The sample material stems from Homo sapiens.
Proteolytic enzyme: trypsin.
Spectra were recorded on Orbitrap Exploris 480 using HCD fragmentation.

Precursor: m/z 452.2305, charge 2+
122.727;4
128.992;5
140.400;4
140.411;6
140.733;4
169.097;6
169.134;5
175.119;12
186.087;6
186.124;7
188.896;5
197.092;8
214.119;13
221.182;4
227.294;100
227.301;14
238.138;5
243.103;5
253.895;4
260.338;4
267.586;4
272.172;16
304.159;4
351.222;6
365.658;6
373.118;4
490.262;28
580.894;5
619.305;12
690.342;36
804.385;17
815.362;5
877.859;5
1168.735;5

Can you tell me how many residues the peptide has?
8 residues in total.

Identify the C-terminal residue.
Residue: arginine (R).

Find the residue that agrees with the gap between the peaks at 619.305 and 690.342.
A difference of 71.037 is observed; it matches alanine (A), residue mass 71.037.

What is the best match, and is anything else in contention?
VNAESVER
How sure: 99%

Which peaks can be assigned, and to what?
m/z 175.119: y1
m/z 186.124: a2
m/z 197.092: b2-NH3
m/z 214.119: b2
m/z 304.159: y2
m/z 490.262: y4
m/z 619.305: y5
m/z 690.342: y6
m/z 804.385: y7

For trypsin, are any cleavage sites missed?
Missed sites: 0.

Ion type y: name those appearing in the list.
y1, y2, y4, y5, y6 and y7.

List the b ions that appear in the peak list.
b2.

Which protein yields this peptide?
Tumor necrosis factor receptor superfamily member 11B (TNFRSF11B, O00300), residues 232 to 239.